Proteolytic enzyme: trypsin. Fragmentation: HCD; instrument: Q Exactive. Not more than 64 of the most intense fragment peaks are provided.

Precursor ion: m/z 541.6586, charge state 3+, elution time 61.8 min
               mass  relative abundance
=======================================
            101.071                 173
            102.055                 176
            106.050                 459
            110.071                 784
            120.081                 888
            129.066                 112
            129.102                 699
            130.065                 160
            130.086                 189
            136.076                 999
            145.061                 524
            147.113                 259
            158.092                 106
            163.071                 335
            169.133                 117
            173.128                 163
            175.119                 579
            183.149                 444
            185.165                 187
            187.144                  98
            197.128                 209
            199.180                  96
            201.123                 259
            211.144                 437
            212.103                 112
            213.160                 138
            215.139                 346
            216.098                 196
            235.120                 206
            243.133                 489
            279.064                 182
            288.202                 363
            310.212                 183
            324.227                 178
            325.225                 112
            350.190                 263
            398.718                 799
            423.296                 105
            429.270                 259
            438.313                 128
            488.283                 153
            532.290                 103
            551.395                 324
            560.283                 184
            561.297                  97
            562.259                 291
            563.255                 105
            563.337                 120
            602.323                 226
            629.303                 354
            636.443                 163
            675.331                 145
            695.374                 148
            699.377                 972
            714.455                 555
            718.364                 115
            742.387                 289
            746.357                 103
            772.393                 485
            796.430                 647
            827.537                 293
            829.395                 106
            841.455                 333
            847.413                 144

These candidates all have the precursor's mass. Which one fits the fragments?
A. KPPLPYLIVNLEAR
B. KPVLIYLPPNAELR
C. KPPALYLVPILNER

The answer is B, KPVLIYLPPNAELR. A count of matched b and y ions gives 3 for A, 12 for B and 1 for C.

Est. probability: 99%
Annotation: imm(Y) (136.08), y6 (699.38), y7 2+ (398.72), y7 (796.43), y1 (175.12), b6 (714.46), b4-NH3 2+ (211.14), y2 (288.20), b5 (551.40), b7 (827.54), y6 2+ (350.19), y5 (602.32), int(PVL) (310.21), imm(E) (102.06), y4 (488.28), b3 (325.23), y1-NH3 (158.09), int(PVLI) (423.30)